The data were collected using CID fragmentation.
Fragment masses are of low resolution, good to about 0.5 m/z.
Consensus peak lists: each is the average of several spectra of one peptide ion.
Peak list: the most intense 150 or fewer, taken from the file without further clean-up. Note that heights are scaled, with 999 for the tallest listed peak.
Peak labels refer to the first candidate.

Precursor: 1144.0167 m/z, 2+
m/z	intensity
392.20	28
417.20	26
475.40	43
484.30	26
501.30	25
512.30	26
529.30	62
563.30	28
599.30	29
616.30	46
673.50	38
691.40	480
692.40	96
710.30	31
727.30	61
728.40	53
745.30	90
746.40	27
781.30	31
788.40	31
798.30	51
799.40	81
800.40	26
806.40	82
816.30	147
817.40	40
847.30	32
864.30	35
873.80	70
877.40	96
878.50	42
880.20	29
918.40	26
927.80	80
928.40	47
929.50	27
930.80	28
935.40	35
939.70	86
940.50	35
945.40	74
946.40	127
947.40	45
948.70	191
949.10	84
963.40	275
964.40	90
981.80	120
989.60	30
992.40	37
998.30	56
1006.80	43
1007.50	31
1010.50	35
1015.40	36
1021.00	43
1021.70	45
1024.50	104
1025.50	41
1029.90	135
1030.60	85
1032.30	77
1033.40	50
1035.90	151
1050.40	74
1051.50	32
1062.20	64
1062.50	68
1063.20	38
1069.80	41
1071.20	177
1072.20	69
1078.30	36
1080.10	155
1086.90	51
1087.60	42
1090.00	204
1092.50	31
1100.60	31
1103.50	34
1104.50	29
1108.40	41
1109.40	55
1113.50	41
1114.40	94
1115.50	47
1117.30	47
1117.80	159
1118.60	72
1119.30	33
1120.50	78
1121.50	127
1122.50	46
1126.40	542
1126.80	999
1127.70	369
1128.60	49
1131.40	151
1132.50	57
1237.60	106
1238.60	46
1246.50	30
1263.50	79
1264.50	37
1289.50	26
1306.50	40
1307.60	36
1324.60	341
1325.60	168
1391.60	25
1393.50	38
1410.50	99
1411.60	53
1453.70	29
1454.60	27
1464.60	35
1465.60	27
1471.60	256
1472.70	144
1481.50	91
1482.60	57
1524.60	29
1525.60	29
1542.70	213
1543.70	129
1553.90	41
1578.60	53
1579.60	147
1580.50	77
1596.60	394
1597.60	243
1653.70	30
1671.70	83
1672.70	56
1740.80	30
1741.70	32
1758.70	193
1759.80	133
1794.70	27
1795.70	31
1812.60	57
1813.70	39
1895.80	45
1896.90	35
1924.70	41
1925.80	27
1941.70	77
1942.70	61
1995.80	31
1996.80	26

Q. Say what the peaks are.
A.
392.20: b3+
475.40: y4+
529.30: b4+
616.30: b5+
691.40: y6+
692.40: y6+ 13C
745.30: b6+
746.40: b6+ 13C
798.30: b7-H2O+
806.40: y7+
816.30: b7+
817.40: b7+ 13C
877.40: y8+
878.50: y8+ 13C
935.40: a8+
945.40: b8-H2O+
946.40: b8-NH3+
947.40: b8-NH3+ 13C
948.70: y17++
963.40: b8+
964.40: b8+ 13C
1024.50: y9+
1025.50: y9+ 13C
1029.90: y18++
1032.30: b9-H2O+
1050.40: b9+
1051.50: b9+ 13C
1071.20: b19++
1120.50: y10-H2O+
1121.50: y10-NH3+ or a10+
1131.40: b10-H2O+
1237.60: y11+
1238.60: y11+ 13C
1246.50: b11-NH3+
1263.50: b11+
1264.50: b11+ 13C
1306.50: y12-H2O+
1324.60: y12+
1325.60: y12+ 13C
1393.50: b12-NH3+
1410.50: b12+
1411.60: b12+ 13C
1464.60: b13-NH3+
1465.60: b13-NH3+ 13C
1471.60: y13+
1472.70: y13+ 13C
1481.50: b13+
1482.60: b13+ 13C
1524.60: y14-H2O+
1542.70: y14+
1543.70: y14+ 13C
1578.60: b14-H2O+
1579.60: b14-NH3+
1580.50: b14-NH3+ 13C
1596.60: b14+
1597.60: b14+ 13C
1653.70: y15-H2O+
1671.70: y15+
1672.70: y15+ 13C
1740.80: y16-H2O+
1758.70: y16+
1759.80: y16+ 13C
1794.70: b16-H2O+
1895.80: y17+
1896.90: y17+ 13C
1924.70: b17-NH3+
1925.80: b17-NH3+ 13C
1941.70: b17+
1942.70: b17+ 13C
1995.80: b18-NH3+
1996.80: b18-NH3+ 13C

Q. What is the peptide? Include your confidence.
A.
* NNYHSEAFSVNFADSEEAKK (prob. 0.99)

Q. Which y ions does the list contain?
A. y4, y6, y7, y8, y9, y11, y12, y13, y14, y15, y16, y17 and y18.